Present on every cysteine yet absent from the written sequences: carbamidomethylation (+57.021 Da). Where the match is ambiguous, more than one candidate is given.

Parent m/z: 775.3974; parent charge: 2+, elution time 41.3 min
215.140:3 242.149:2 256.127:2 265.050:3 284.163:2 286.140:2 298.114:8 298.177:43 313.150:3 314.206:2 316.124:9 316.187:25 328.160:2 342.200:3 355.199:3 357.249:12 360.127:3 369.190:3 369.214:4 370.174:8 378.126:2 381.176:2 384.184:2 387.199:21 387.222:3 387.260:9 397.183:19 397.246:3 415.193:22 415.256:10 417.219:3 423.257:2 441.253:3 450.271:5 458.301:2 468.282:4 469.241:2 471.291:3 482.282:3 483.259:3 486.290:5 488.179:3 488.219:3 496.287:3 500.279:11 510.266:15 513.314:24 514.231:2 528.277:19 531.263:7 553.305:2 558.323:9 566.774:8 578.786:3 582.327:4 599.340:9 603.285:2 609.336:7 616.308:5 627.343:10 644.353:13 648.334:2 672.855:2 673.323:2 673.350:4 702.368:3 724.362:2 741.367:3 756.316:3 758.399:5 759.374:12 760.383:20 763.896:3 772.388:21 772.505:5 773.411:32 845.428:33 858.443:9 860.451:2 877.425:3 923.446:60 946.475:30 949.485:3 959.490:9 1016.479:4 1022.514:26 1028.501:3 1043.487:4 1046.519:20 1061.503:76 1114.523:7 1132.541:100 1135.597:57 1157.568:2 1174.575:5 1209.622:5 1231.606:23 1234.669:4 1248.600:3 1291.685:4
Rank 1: SGGGGVLVYSDSNPLK
Probability correct: 0.99
Other possibilities: none in contention
Modifications: none; Chemical formula: C67H108N18O24; Precursor error: +1.2 ppm; Bonds covered: 10 of 15; Neutral mass: 1548.780 Da; Termini: one end was not made by the enzyme; Order not shown by the fragments: S1-G4, P14-K16
Assigned peaks:
923.446 → y8
1135.597 → y10
1022.514 → y9
415.193 → b6
387.199 → a6
760.383 → y7
397.183 → b6-18
528.277 → b7
510.266 → b7-18
357.249 → y3
500.279 → a7
627.343 → b8
316.124 → b5
558.323 → y5
298.114 → b5-18
609.336 → b8-18
673.350 → y6
1291.685 → y12
1234.669 → y11
471.291 → y4

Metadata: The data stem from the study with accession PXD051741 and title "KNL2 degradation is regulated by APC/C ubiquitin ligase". The sample is from Arabidopsis thaliana. Enzyme used for proteolysis: trypsin. The experiment used maXis as its mass spectrometer.